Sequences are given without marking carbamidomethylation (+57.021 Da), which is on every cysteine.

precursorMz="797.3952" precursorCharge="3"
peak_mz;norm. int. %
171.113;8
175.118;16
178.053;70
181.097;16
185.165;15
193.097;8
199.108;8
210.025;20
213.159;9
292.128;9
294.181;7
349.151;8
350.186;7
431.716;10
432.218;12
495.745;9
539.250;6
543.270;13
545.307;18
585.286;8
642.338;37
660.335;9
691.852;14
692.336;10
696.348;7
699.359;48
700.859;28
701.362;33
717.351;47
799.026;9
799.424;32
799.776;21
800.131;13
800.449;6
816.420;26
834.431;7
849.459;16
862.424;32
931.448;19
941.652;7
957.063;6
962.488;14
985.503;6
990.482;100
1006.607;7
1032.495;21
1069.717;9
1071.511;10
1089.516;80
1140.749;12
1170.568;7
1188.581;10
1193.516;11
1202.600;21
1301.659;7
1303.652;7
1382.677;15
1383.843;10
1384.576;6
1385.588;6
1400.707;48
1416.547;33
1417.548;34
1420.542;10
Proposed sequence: RMPSAVGYQPTLGTDVGDLQER - 99%
PTMs: none | Error: -2.4 ppm | Explained intensity: 65% | Bonds covered: 16 of 21 | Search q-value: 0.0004 | Protein match: ATP synthase subunit beta (atpD, P26527) | Protein positions: 281-302 | Taxon: Synechocystis sp. | Measured neutral mass: 2389.164 Da | Order not shown by the fragments: R1-A5, Q20-E21
Peak assignments: 171.113 is internal AV | 175.118 is y1 | 181.097 is internal PT-H2O | 199.108 is internal PT | 292.128 is internal YQ | 349.151 is internal GYQ | 350.186 is b7(2+) | 431.716 is b8(2+) | 432.218 is y3 | 495.745 is b9(2+) | 543.270 is b5 | 545.307 is y4 | 585.286 is internal PTLGTD | 642.338 is b6 | 660.335 is y5 | 691.852 is y13-H2O(2+) | 692.336 is y13-NH3(2+) | 699.359 is b7 | 700.859 is y13(2+) | 701.362 is y13(2+)+i | 717.351 is y6 | 816.420 is y7 | 834.431 is a8 | 862.424 is b8 | 931.448 is y8 | 962.488 is a9 | 990.482 is b9 | 1032.495 is y9 | 1071.511 is y10-H2O | 1089.516 is y10 | 1170.568 is b11-H2O | 1188.581 is b11 | 1202.600 is y11 | 1301.659 is b12 | 1303.652 is y12 | 1400.707 is y13

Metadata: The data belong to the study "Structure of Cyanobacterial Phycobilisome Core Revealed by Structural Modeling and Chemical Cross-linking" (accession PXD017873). The sample was obtained from Synechocystis sp. PCC 6803 substr. GT-S. The sample: treatment: BS3 chemical cross-linking. Digest: trypsin. The data come from Q Exactive HF.